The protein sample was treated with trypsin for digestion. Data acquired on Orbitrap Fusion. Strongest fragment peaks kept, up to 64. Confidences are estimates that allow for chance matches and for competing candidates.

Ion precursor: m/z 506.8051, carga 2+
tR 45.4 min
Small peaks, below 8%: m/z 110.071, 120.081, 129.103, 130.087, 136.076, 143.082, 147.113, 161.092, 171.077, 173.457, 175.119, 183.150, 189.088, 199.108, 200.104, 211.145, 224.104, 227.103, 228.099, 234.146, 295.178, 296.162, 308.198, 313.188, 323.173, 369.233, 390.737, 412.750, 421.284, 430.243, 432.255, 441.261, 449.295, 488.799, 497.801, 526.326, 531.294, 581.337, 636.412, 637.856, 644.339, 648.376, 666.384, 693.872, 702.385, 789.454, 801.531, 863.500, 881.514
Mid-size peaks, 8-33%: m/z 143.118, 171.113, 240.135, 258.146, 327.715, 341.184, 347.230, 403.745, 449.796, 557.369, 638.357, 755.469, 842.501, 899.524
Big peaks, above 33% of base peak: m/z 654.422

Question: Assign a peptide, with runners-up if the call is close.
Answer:
- LGSTPPILSK: secure

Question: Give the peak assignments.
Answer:
- y6, 654.42
- b2, 171.11
- y9, 899.52
- y6^2, 327.72
- y5, 557.37
- y8, 842.50
- b4-H2O, 341.18
- y7, 755.47
- a2, 143.12
- b3-H2O, 240.14
- b3, 258.15
- y3, 347.23
- y1-H2O, 129.10
- y2, 234.15
- int. ST-H2O, 171.08
- y6-H2O, 636.41
- int. PPIL, 421.28
- y1, 147.11
- y7-H2O^2, 369.23
- int. PPI, 308.20
- int. ST, 189.09
- y9-H2O, 881.51
- y9-H2O^2, 441.26
- int. ST-CO, 161.09
- prec-H2O^2, 497.80
- y8-H2O^2, 412.75
- int. PI, 211.15
- b7, 666.38
- int. TPP, 296.16
- b7-H2O, 648.38
- int. PI-CO, 183.15
- y1-NH3, 130.09
- int. TP, 199.11

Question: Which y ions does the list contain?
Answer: y1, y2, y3, y5, y6, y7, y8 and y9.